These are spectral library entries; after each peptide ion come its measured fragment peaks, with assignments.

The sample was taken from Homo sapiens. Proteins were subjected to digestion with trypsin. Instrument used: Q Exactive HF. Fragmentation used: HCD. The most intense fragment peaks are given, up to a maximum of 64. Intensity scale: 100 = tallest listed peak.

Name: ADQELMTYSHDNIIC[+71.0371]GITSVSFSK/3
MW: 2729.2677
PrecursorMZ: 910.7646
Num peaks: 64
232.074 7 int(C[+71.0371]G)
234.144 20 y2+
244.092 12 int(DQ)
258.107 18 int(QE)
315.128 21 b3+
345.159 12 int(IC[+71.0371]G)
354.166 8
371.191 7 int(QEL)
373.134 10 int(DQE)
381.210 12 y3+
426.160 6 b4-H2O+
432.216 7
444.170 28 b4+
454.164 7 int(SHDN)
468.244 46 y4+
486.218 8 int(DQEL)
512.233 7
515.230 6
529.262 9 a5+
539.247 9 b5-H2O+
557.254 18 b5+
567.246 8
567.324 11
602.326 8
614.293 7
617.232 6
654.344 28 y6+
688.296 6 b6+
703.291 6 b12++
703.782 7
718.275 12
730.310 8
755.390 62 y7+
759.827 7 b13++
760.340 7
803.363 9
831.363 13
846.423 7 y15++
849.305 12
868.476 15 y8+
890.434 6
925.495 78 y9+
934.403 10 b8-H2O+
944.435 8
962.399 19
971.463 6 y17++
979.511 9
998.569 10
1021.992 10 y18++
1022.497 14 y18++ 13C
1075.487 17
1087.512 12 y19++
1088.013 20 y19++ 13C
1099.541 100 y10+
1144.049 8 y20++
1212.622 43 y11+
1315.556 7
1405.562 35 b12+
1439.754 7 y13+
1440.748 7 y13+ 13C
1518.650 31 b13+
1554.782 8 y14+
1555.793 11 y14+ 13C
1631.725 13 b14+
Certainty: near certain, 99%

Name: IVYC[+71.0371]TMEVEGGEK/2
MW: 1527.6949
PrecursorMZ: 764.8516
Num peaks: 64
110.072 12
120.081 17
126.055 10
127.087 4
129.102 23 y1-H2O+
130.086 4 y1-NH3+
136.075 73 Y immonium
138.055 5
143.082 4
147.058 14
147.113 15 y1+
154.799 5
155.081 9
168.065 5
171.076 9
175.119 15
181.096 6
185.164 100 a2+
200.139 4
201.122 5 int(EV-CO)
204.086 6
211.144 4
213.159 54 b2+
226.117 5
228.134 6
229.117 5 int(EV)
230.113 11
233.165 4
235.144 14 int(VY-CO)
245.128 12
263.139 5 int(VY)
310.122 21 int(YC[+71.0371]-CO)
327.201 5
334.138 4
338.117 11 int(YC[+71.0371])
342.205 4
365.192 4
376.224 4 b3+
390.196 23 y4+
437.202 12
471.672 6
501.235 4 y5-H2O+
519.240 19 y5+
548.728 4
615.219 5
618.308 22 y6+
619.230 5
632.381 4
657.321 4
720.372 4
747.344 17 y7+
878.394 23 y8+
927.453 11
938.448 5
961.424 5 y9-H2O+
977.503 4
979.440 58 y9+
1041.498 6
1084.624 17
1094.494 14
1153.478 34 y10+
1165.535 10
1316.541 37 y11+
1415.589 4
Certainty: near certain, 99%

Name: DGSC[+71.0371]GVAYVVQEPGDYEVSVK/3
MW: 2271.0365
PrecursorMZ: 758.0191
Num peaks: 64
157.097 6 int(GV)
157.134 4
175.120 6
201.123 6
211.144 6
228.134 25 int(VQ)
230.112 6 int(QE-CO)
240.097 8 int(QE-H2O)
258.107 14 int(QE)
270.108 10 int(PGD)
299.172 4
310.175 10
333.212 8 y3+
391.193 10
403.229 14
417.149 8
425.201 7
432.277 7 y4+
497.247 32 y9++
516.313 7
551.262 6
561.303 21
562.217 17 int(PGDYE)
572.213 7 b6-H2O+
590.227 8 b6+
643.252 10 b7-H2O+
646.251 4
661.267 18 b7+
663.381 11
676.323 10
724.392 14 y6+
728.293 4
730.305 8
756.358 9
796.320 7
806.308 14 b8-H2O+
824.324 24 b8+
839.410 8 y7+
846.434 23
847.427 7
869.436 16
878.428 7 y8-H2O+
893.473 8
896.435 17 y8+
905.385 9 b9-H2O+
920.467 7
923.394 19 b9+
936.352 9
969.483 6
974.489 7
975.480 4 y9-H2O+
982.522 7
993.488 100 y9+
1022.477 4 b10+
1075.530 6
1096.561 7
1104.520 10 y10-H2O+
1122.534 14 y10+
1227.620 4
1233.572 11 y11-NH3+
1340.632 4
1350.660 4
1394.632 7
1395.656 8
Certainty: near certain, 99%